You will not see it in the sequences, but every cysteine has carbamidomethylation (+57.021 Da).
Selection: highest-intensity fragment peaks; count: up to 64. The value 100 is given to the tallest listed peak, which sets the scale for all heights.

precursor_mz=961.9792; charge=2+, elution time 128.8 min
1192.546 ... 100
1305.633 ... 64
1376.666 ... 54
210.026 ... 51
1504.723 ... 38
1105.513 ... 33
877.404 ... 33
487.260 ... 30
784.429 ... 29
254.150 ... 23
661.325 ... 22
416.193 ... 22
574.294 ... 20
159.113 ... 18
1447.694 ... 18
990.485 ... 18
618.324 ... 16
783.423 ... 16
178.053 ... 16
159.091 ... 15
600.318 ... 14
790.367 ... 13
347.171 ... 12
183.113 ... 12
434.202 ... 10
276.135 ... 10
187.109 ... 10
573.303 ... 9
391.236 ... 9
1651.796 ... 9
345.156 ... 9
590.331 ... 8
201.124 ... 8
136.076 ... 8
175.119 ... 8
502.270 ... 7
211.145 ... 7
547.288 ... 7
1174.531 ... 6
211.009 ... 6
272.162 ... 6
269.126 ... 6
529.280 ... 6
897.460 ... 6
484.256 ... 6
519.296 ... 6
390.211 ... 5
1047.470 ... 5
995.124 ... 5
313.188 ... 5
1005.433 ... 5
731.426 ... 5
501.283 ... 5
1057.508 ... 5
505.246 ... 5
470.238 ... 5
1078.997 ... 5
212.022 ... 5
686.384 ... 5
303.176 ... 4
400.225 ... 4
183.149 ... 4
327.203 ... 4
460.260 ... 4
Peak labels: y1 +R at 175.119 | y2 +Q at 303.176 | y3 +S at 390.211 | y4 +P at 487.260 | y5 +S at 574.294 | y6 +S at 661.325 | y7 +E at 790.367 | y8 +S at 877.404 | y9 +L at 990.485 | y10 +D at 1105.513 | y11 +S at 1192.546 | y12 +L at 1305.633 | y13 +A at 1376.666 | y14 +A at 1447.694 | y15 +G at 1504.723 | y16 +F at 1651.796 | b2 +LS at 201.124 | b3 +A at 272.162 | b6 +FGA at 547.288 | b7 +A at 618.324 | y4-NH3 at 470.238 | y11-H2O at 1174.531 | b2-H2O at 183.113 | b3-H2O at 254.150 | b6-H2O at 529.280 | b7-H2O at 600.318 | a6 at 519.296 | a7 at 590.331 | int AFG at 276.135 | int GAAL at 313.188 | int AFGA at 347.171
Peptide call: LSAFGAALSDLSESSPSQR
Estimated confidence: 99%
Modifications: none | Chemical formula: C81H131N23O31 | Mass error: +3.0 ppm | Share of listed intensity explained: 65% | Bond coverage: 17 of 18 | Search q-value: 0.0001 | Neutral mass: 1921.944 Da | Stretches of unproven order: L1-S2

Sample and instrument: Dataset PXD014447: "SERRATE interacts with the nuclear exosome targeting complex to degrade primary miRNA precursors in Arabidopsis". The sample is from Arabidopsis thaliana. Protease used: trypsin. What were the spectra measured on? Q Exactive.